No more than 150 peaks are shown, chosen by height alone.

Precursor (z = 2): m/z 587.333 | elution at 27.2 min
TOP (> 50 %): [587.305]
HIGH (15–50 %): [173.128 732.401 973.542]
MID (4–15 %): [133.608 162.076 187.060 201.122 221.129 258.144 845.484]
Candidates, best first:
#1 TVGALGSGTAALR (prob. 90%)
Molecular formula: C49H88N16O17 | Backbone bonds with an ion: 4 of 12 | Protein match: Catalase B (catB, Q92405) | Location: 674-686 | Measured neutral mass: 1172.651 Da | Order not fixed by the main ion series: T1-V2, G6-R13
Ions assigned: a2 173.128 | b2 201.122 | b3 258.144 | y8 732.401 | y9 845.484 | y11 973.542

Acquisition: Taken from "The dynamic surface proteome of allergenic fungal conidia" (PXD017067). Experimental condition: material: resting conidia. The digestion used trypsin. The mass spectrometer was Q Exactive.